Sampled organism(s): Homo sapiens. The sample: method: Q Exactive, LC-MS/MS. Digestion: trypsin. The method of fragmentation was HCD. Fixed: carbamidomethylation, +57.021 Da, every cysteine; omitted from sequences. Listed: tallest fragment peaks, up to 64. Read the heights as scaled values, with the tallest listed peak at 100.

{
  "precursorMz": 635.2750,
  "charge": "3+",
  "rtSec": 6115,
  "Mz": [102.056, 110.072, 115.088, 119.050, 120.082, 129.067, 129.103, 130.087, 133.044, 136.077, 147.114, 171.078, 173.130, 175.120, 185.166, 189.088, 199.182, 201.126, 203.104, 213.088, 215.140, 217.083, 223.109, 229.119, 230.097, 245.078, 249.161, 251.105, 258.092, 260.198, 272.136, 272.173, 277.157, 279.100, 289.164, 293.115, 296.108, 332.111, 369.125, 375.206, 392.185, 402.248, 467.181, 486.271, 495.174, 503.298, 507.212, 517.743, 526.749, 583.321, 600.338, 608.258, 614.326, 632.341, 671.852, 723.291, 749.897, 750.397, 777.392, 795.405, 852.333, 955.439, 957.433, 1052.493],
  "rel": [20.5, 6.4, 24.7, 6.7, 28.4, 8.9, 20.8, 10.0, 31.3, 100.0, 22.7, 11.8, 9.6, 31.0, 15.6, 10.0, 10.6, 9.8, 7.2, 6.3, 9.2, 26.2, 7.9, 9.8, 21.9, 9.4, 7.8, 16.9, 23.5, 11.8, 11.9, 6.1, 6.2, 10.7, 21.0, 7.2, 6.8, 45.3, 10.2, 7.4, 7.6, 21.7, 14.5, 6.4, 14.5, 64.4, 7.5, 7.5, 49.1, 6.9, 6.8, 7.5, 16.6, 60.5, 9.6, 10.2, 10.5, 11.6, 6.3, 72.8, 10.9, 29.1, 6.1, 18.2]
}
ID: TDDYLDQ[Deamidated]PCYETINR
Estimated confidence: 0.98
Formula: C80H118N20O32S; Monoisotopic mass: 1902.7942 Da; Precursor mass error: +4.7 ppm; Intensity explained: 75%; Bond coverage: 13 of 14; Neutral mass: 1902.803 Da
Marked peaks: immonium E (102.056), immonium C(cam) (133.044), immonium Y (136.077), y1 (175.120), a2 (189.088), int(LD-CO) (201.126), int(TI) (215.140), b2 (217.083), int(LD) (229.119), int(PC-CO) (230.097), int(DQ[Deamidated]) (245.078), int(YL-CO) (249.161), int(DY-CO) (251.105), int(PC) (258.092), y2-NH3 (272.136), int(YL) (277.157), int(DY) (279.100), y2 (289.164), int(YE) (293.115), b3 (332.111), int(DYL) (392.185), y3 (402.248), a4 (467.181), y4-NH3 (486.271), b4 (495.174), y4 (503.298), int(DDYL) (507.212), y8-H2O++ (517.743), y8++ (526.749), b5 (608.258), y5-H2O (614.326), y5 (632.341), b6 (723.291), y6-H2O (777.392), y6 (795.405), b7 (852.333), y7 (955.439), y8 (1052.493)